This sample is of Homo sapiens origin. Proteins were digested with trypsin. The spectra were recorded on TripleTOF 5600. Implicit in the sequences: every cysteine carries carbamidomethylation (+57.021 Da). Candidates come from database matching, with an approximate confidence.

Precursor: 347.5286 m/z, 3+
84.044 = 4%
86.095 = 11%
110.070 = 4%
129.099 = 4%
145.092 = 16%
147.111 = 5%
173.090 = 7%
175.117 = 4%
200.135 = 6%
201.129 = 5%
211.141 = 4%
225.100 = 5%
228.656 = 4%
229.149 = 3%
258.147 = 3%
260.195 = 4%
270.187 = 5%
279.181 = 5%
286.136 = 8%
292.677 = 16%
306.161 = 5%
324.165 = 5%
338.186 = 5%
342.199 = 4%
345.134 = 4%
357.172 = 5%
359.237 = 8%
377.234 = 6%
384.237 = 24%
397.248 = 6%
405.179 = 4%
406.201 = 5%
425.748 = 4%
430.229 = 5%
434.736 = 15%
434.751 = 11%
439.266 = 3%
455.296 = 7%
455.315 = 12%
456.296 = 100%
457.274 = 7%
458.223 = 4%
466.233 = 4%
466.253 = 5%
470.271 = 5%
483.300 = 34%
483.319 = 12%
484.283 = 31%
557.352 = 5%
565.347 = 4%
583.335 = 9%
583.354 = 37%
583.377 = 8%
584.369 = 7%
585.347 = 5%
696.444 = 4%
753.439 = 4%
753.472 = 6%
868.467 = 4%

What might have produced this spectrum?
TADGIVSHLK [99%]

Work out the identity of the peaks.
y(5)	583.354
y(4)	484.283
immonium L/I	86.095
y(8)²⁺	434.751
int DGI	286.136
b(2)	173.090
y(7)	753.472
y(3)	397.248
y(7)²⁺	377.234
y(9)²⁺	470.271
y(1)	147.111
a(5)	430.229
int VSH	324.165
immonium H	110.070
y(8)-H2O²⁺	425.748
y(5)-H2O	565.347
b(5)	458.223
y(6)	696.444
y(2)	260.195